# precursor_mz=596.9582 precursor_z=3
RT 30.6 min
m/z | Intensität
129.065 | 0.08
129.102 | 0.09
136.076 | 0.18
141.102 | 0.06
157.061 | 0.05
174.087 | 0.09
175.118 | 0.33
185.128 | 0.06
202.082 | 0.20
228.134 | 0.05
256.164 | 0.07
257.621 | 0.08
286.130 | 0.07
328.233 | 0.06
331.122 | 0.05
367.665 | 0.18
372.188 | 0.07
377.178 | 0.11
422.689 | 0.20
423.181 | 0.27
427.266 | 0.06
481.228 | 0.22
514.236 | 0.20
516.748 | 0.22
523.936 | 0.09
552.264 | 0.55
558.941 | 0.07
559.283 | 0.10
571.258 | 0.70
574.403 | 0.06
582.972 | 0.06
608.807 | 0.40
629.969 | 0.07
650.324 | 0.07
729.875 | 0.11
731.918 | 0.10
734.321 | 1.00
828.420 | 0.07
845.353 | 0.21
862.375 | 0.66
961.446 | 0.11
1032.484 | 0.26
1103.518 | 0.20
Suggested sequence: NSEK[GG]LAAVQYGHSDR
Conf.: almost certain
Also possible: none close
Modified residues: a diglycine remnant of ubiquitin on K4
Error: -1.3 ppm
Matched intensity: 89%
From protein: Zinc finger-containing ubiquitin peptidase 1 (Zup1, Q3T9Z9)
Species: Mus musculus
Neutral mass: 1787.853 Da
Stretches of unproven order: S13-D14
Annotated peaks: 136.076 = Y immonium | 174.087 = a2 | 175.118 = y1 | 185.128 = LA internal | 202.082 = b2 | 228.134 = VQ internal | 256.164 = LAA internal | 257.621 = y4++ | 286.130 = y5++ | 331.122 = b3 | 367.665 = y6++ | 372.188 = EK[GG] internal | 377.178 = y3 | 422.689 = y7-H2O++ | 423.181 = y7-NH3++ | 427.266 = K[GG]LA internal | 481.228 = y8++ | 514.236 = y4 | 516.748 = y9++ | 552.264 = y10++ | 558.941 = y14+++ | 571.258 = y5 | 608.807 = y11++ | 729.875 = y12++ | 734.321 = y6 | 828.420 = b7 | 845.353 = y7-NH3 | 862.375 = y7 | 961.446 = y8 | 1032.484 = y9 | 1103.518 = y10

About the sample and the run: Sample: Mus musculus. The sample: material: macrophages; treatment: vehicle (PBS); extract: K-ε-GG ubiquitin remnant peptide enrichment. Proteolysis was carried out with trypsin. Acquisition details: instrument Q Exactive, fragmentation HCD.